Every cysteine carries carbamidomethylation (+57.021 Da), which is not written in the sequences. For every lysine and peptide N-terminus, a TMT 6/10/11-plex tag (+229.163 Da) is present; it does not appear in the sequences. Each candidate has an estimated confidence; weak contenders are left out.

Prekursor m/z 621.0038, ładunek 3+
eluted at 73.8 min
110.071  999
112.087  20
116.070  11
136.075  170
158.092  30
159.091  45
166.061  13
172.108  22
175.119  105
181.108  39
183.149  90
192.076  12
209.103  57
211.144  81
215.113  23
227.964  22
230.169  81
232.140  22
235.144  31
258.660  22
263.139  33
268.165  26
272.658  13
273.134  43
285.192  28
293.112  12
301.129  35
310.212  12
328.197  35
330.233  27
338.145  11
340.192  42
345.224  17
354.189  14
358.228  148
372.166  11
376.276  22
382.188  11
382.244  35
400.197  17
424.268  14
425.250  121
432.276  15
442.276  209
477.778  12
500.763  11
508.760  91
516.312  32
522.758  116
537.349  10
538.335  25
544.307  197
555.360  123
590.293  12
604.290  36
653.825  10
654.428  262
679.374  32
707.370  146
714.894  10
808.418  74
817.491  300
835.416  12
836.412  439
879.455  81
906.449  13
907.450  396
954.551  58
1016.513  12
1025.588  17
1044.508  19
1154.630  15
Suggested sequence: QWYEAHYVLPLGR, 99%
Formula: C86[13C]4H130N21[15N]O21
Monoisotopic mass: 1859.9885 Da
Mass error: +0.6 ppm
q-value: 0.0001
Fragment ions: y1 (175.119), y2 (232.140), y3 (345.224), y4 (442.276), y5 (555.360), y6 (654.428), y7 (817.491), y8 (954.551), y8^2+ (477.778), y9 (1025.588), y10 (1154.630), b1 (358.228), b2 (544.307), b3 (707.370), b4 (836.412), b5 (907.450), b6 (1044.508), b6^2+ (522.758), b7^2+ (604.290), b8^2+ (653.825), y1-NH3 (158.092), y2-NH3 (215.113), y3-NH3 (328.197), y4-H2O (424.268), y4-NH3 (425.250), y5-NH3 (538.335), a1 (330.233), a2 (516.312), a3 (679.374), a4 (808.418), a5 (879.455), a6 (1016.513), int(AH-CO) (181.108), int(LP-CO) (183.149), int(AH) (209.103), int(LP) (211.144), int(YV-CO) (235.144), int(YV) (263.139), int(PLG) (268.165), int(HY-CO) (273.134), int(YE) (293.112), int(HY) (301.129), int(VLP) (310.212), int(EAH) (338.145), int(AHY) (372.166), int(HYV) (400.197), imm H (110.071), imm R-NH3 (112.087), imm Y (136.075), imm W (159.091), whole tag (230.169)

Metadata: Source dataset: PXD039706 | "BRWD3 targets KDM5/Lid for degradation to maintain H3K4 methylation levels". Species sampled: Drosophila melanogaster. Experimental condition: material: embryos; time: 18-24 h after egg laying; extract: anti-HA immunoprecipitation; mixed conditions: BRWD3-HA IP and Oregon-R control IP, 3 replicates each. The proteins were cleaved with trypsin. Note that the data were acquired on Orbitrap Fusion with HCD fragmentation.